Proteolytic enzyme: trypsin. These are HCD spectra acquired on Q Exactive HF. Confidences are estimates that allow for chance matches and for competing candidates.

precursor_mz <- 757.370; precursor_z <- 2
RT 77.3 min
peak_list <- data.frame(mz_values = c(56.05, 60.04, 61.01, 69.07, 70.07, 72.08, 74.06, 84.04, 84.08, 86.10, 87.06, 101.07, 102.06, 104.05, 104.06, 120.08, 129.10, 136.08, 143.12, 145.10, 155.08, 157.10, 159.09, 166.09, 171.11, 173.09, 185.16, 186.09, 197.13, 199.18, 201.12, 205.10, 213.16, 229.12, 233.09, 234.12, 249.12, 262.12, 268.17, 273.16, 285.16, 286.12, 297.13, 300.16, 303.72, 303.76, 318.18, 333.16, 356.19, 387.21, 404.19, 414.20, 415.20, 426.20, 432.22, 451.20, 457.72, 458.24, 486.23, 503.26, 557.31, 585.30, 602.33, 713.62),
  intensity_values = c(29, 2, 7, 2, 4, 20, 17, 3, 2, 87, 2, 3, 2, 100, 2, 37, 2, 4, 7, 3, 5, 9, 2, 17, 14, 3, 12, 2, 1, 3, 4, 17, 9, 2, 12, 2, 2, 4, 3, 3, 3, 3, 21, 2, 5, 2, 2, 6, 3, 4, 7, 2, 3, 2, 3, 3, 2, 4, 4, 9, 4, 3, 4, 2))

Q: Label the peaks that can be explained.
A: y1 +F = 166.09, y2 +M = 297.13, b2 +VA = 171.11, b3 +F = 318.18, b4 +N = 432.22, b5 +A = 503.26, b6 +V = 602.33, y4-H2O = 451.20, b4-NH3 = 415.20, b5-NH3 = 486.23, b6-NH3 = 585.30, a2 = 143.12, internal AT-CO = 145.10, internal AT-H2O = 155.08, internal AT = 173.09, internal NA = 186.09, internal SI = 201.12, internal TM-CO = 205.10, internal VE = 229.12, internal TM = 233.09, internal FN-CO = 234.12, internal FN = 262.12, internal NAV = 285.16, internal AVE = 300.16, internal AFN = 333.16, internal AFNA = 404.19, imm. S = 60.04, imm. V = 72.08, imm. T = 74.06, imm. E-H2O = 84.04, imm. L/I = 86.10, imm. N = 87.06, imm. E = 102.06, imm. M = 104.05, imm. F = 120.08

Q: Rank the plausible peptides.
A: VAFNAVENSIATMF
Certainty: 99%

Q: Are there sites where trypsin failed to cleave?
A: None present.

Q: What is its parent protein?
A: 2-dehydropantoate 2-reductase (FTRO_0070590, A0A3F3H0X3), residues 190 to 203.